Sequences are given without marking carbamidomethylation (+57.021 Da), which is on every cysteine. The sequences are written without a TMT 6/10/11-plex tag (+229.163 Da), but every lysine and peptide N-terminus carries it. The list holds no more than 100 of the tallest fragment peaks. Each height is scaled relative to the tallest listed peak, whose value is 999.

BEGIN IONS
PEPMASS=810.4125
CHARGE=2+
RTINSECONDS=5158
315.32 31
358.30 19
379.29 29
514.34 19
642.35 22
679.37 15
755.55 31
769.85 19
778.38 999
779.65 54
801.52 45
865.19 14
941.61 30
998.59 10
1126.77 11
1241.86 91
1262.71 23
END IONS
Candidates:
1) QGVQLWGGADM(ox)GR (99%)
Molecular formula: C66[13C]4H111N20[15N]O21S
Backbone bonds with an ion: 8 of 12
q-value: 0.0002
Protein match: Eukaryotic translation initiation factor 3 subunit B (PAPYR_5684, A0ABQ8UJ95)
Location: 204-216
Organism: Paratrimastix pyriformis
Measured neutral mass: 1618.810 Da
Order not fixed by the main ion series: G2-V3, G8-A9, M11-R13
Labelled peaks: 358.30 = b1; 379.29 = y3; 514.34 = b3; 642.35 = b4; 679.37 = y7; 755.55 = b5; 801.52 = parent-H2O++; 941.61 = b6; 998.59 = b7; 1126.77 = b9; 1241.86 = b10; 1262.71 = y12

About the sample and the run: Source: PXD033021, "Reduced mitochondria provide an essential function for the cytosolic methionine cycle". The sample originates from Paratrimastix pyriformis. The enzyme used for digestion was trypsin. The spectra come from Orbitrap Fusion, and fragmentation was by CID. Fragment m/z values are accurate only to about 0.5.